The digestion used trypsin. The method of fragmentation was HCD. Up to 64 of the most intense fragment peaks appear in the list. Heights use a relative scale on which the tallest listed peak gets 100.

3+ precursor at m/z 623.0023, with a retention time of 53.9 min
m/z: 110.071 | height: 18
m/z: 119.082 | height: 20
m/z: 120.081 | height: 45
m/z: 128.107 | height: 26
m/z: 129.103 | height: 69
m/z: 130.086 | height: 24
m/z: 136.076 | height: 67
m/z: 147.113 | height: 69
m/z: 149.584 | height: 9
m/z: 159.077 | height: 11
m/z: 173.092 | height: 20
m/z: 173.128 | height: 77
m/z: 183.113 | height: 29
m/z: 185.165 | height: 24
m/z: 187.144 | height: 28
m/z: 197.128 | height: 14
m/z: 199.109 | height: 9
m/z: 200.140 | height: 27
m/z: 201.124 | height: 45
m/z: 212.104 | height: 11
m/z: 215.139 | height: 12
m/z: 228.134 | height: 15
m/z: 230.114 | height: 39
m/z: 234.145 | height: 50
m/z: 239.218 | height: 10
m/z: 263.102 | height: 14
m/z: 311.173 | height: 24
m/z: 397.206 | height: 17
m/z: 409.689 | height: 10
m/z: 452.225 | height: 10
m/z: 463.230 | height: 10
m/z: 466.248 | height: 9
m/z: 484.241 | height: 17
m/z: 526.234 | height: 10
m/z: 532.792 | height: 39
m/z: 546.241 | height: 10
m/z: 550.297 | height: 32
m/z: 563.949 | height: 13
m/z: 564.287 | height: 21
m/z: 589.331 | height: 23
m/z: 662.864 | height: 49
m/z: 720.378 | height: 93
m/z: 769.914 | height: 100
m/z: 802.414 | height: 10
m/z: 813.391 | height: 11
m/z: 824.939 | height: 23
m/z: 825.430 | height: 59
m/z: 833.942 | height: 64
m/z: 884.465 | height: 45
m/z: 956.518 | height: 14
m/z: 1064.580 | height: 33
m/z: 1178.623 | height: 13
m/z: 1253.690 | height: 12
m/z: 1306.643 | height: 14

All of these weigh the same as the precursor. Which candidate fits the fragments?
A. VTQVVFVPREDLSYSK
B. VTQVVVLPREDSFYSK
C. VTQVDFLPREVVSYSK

Pick C, VTQVDFLPREVVSYSK.

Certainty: very strong
Labelled peaks: [(147.113, "y1"), (234.145, "y2"), (397.206, "y3"), (199.109, "y3^2"), (484.241, "y4"), (1064.580, "y9"), (532.792, "y9^2"), (589.331, "y10^2"), (662.864, "y11^2"), (720.378, "y12^2"), (769.914, "y13^2"), (833.942, "y14^2"), (884.465, "y15^2"), (201.124, "b2"), (129.103, "y1-H2O"), (130.086, "y1-NH3"), (824.939, "y14-H2O^2"), (825.430, "y14-NH3^2"), (183.113, "b2-H2O"), (311.173, "b3-H2O"), (173.128, "a2"), (200.140, "int(QV-CO)"), (212.104, "int(TQ-H2O)"), (228.134, "int(QV)"), (230.114, "int(TQ)"), (263.102, "int(DF)"), (120.081, "imm(F)"), (136.076, "imm(Y)")]